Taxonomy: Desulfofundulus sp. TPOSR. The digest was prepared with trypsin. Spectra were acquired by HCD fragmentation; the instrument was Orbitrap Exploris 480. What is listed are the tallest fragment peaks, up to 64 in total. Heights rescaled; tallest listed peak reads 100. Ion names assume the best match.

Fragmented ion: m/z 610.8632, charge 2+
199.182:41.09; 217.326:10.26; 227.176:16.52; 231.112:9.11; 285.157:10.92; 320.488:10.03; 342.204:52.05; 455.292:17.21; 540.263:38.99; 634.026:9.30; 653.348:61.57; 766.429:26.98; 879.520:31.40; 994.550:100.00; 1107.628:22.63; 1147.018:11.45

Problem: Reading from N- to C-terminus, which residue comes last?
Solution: Arginine (R)

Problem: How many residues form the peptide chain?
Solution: Length: 10 residues.

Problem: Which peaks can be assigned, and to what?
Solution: 540.26 -> y_4, 653.35 -> y_5 +L, 766.43 -> y_6 +I, 879.52 -> y_7 +L, 994.55 -> y_8 +D, 1107.63 -> y_9 +L, 227.18 -> b_2 +IL, 342.20 -> b_3 +D, 455.29 -> b_4 +L, 199.18 -> a_2

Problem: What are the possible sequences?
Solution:
* ILDLILYMAR [high]

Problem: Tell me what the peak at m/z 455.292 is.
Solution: The signal at m/z 455.292 corresponds to b_4, namely the first 4 residues (ILDL), charge 1+.